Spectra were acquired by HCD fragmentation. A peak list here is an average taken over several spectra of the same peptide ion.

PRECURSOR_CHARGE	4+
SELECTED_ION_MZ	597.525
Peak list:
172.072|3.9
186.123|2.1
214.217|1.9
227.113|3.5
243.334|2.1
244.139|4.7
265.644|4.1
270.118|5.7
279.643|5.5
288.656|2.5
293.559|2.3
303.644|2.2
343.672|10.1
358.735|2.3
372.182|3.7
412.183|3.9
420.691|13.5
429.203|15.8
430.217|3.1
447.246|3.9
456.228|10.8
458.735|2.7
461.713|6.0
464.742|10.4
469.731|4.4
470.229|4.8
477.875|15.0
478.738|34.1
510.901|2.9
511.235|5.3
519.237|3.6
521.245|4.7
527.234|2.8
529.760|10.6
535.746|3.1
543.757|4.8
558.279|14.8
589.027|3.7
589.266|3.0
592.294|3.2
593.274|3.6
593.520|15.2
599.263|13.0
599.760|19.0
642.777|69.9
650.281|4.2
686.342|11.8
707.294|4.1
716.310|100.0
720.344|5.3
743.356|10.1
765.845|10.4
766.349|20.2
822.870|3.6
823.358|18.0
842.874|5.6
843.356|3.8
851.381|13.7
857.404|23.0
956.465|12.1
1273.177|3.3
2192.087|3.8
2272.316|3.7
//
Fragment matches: y2 = 270.118 | y6 = 720.344 | y7 = 851.381 | y9²⁺ = 519.237 | y10²⁺ = 599.263 | y11²⁺ = 642.777 | y12²⁺ = 716.310 | y12³⁺ = 477.875 | y13²⁺ = 765.845 | y13³⁺ = 510.901 | y14²⁺ = 822.870 | b2 = 244.139 | b3 = 430.217 | b4 = 558.279 | b4²⁺ = 279.643 | b5 = 686.342 | b5²⁺ = 343.672 | b6 = 743.356 | b6²⁺ = 372.182 | b7 = 857.404 | b7²⁺ = 429.203 | b8 = 956.465 | b8²⁺ = 478.738 | y12-H2O²⁺ = 707.294 | y15-NH3²⁺ = 842.874 | b2-NH3 = 227.113 | b7-NH3²⁺ = 420.691 | b8-H2O²⁺ = 469.731 | b8-NH3²⁺ = 470.229 | b9-NH3²⁺ = 543.757 | precursor-NH3⁴⁺ = 593.274 | int(GN) = 172.072 | y13³⁺ isotope = 511.235 | y10²⁺ isotope = 599.760
Match: SRWQQGNVFSC(cam)SVMHEALHN
P(correct): 0.99
Competing matches: none
Share of listed intensity explained: 74% | Bonds covered: 13 of 19